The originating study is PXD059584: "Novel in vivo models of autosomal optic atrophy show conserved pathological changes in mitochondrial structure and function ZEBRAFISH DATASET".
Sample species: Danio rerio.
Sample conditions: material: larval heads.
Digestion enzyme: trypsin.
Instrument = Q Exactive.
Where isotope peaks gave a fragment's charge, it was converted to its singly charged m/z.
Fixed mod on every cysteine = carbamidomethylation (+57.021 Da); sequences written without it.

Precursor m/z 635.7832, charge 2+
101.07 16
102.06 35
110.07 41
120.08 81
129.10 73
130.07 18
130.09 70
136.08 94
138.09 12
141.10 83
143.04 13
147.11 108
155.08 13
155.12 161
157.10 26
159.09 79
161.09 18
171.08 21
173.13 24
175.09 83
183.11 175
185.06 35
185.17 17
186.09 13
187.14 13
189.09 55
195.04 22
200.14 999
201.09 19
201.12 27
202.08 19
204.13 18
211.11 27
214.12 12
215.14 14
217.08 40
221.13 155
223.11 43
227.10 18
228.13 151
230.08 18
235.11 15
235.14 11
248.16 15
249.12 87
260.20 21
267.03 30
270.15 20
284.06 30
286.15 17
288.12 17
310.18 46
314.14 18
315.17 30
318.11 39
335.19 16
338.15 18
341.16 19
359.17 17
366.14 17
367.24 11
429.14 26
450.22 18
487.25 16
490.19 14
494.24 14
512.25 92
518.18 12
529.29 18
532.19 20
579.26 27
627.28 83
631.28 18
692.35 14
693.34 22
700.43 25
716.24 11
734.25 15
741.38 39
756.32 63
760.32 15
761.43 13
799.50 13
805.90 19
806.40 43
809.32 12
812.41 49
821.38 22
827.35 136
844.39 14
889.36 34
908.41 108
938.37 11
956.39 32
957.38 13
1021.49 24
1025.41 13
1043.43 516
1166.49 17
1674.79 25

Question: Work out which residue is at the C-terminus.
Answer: Lysine, written K.

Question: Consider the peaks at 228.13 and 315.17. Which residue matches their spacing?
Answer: The two peaks differ by 87.04; this matches serine (S), residue mass 87.03.

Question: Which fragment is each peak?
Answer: 147.11 is y1 +K; 310.18 is y2 +Y; 512.25 is y3 +W[Oxidation]; 627.28 is y4 +D; 756.32 is y5 +E; 827.35 is y6 +A; 1043.43 is y8 +SE; 228.13 is b2 +NI; 315.17 is b3 +S; 129.10 is y1-18; 130.09 is y1-17; 211.11 is b2-17; 200.14 is a2; 173.13 is int. IS-28; 183.11 is int. IS-18; 189.09 is int. SE-28; 201.09 is int. EA; 201.12 is int. IS; 217.08 is int. SE; 288.12 is int. SEA; 318.11 is int. DW[Oxidation]; 338.15 is int. W[Oxidation]Y-28; 366.14 is int. W[Oxidation]Y; 518.18 is int. AEDW[Oxidation]; 102.06 is immonium E; 136.08 is immonium Y; 159.09 is immonium W

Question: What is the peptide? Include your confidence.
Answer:
* NISEAEDW[Oxidation]YK: strong

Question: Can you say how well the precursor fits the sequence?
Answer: From the calculated m/z, 635.7829, an error of +0.4 ppm follows.

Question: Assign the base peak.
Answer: m/z 200.14 is assigned as a2, that is, the first 2 residues (NI), charge 1+, minus CO.